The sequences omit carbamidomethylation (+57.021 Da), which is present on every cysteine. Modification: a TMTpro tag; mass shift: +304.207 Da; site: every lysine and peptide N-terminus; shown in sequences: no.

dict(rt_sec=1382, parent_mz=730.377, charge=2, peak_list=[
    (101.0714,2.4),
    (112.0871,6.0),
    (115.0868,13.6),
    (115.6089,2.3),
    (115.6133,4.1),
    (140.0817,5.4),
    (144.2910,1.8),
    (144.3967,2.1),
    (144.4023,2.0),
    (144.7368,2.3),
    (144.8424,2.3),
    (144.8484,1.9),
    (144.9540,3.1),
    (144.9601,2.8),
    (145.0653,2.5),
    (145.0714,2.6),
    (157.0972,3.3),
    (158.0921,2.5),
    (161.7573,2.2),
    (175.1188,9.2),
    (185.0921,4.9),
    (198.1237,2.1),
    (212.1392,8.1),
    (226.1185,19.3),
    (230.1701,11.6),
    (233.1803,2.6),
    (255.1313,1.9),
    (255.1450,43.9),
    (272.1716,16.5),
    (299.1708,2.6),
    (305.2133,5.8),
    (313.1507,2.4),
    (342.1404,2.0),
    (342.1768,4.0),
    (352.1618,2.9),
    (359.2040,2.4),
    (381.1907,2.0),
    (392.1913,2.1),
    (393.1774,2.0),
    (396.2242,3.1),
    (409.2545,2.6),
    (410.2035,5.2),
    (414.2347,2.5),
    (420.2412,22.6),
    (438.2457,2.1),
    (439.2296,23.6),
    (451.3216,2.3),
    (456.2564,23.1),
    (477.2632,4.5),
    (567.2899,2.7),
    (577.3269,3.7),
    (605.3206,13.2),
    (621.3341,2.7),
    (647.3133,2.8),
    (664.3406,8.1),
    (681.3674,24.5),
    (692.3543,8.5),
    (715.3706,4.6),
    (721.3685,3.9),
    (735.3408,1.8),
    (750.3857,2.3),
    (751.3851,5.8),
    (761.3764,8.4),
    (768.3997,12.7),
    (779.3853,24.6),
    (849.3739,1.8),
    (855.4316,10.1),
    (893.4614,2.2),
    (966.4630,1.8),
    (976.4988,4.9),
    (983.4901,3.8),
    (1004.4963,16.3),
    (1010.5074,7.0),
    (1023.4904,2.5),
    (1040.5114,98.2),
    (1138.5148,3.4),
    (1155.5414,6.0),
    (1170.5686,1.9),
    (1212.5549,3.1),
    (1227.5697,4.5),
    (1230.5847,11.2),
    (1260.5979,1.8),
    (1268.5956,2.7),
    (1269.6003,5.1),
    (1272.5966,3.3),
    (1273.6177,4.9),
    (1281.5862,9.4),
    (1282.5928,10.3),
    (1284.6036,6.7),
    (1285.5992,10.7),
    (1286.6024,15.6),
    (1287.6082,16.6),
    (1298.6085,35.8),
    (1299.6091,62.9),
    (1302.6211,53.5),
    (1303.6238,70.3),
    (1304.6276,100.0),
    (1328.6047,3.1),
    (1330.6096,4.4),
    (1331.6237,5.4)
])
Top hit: DGQSSPQPSPR
How sure: almost certain
PTMs: only the fixed ones
Formula: C54[13C]7H99N17[15N]2O22
Theoretical neutral mass: 1458.7388 Da
Cleavages seen: 9 of 10
Protein match: F-actin-uncapping protein LRRC16A (CARMIL1, Q5VZK9)
Marked peaks:
| m/z | ion |
|---|---|
| 101.0714 | imm. Q |
| 112.0871 | imm. R-NH3 |
| 158.0921 | y1-NH3 |
| 175.1188 | y1 |
| 255.1450 | y2-NH3 |
| 272.1716 | y2 |
| 305.2133 | whole tag |
| 313.1507 | internal SPQ |
| 342.1768 | y3-NH3 |
| 359.2040 | y3 |
| 410.2035 | internal SPQP |
| 420.2412 | b1 |
| 438.2457 | y4-H2O |
| 439.2296 | y4-NH3 |
| 456.2564 | y4 |
| 477.2632 | b2 |
| 567.2899 | y5-NH3 |
| 577.3269 | a3 |
| 605.3206 | b3 |
| 664.3406 | y6-NH3 |
| 681.3674 | y6 |
| 692.3543 | b4 |
| 721.3685 | precursor-H2O++ |
| 750.3857 | y7-H2O |
| 751.3851 | a5 |
| 761.3764 | b5-H2O |
| 768.3997 | y7 |
| 779.3853 | b5 |
| 855.4316 | y8 |
| 966.4630 | y9-NH3 |
| 976.4988 | a7 |
| 983.4901 | y9 |
| 1004.4963 | b7 |
| 1023.4904 | y10-NH3 |
| 1040.5114 | y10 |
| 1170.5686 | b9-H2O |

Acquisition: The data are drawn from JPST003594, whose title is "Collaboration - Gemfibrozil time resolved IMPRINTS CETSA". The sample material stems from Homo sapiens. Recorded for this sample: strain: PC3; fraction: 18. The proteins underwent trypsin digestion. Peptides were fragmented with HCD and the spectra were recorded on Q Exactive.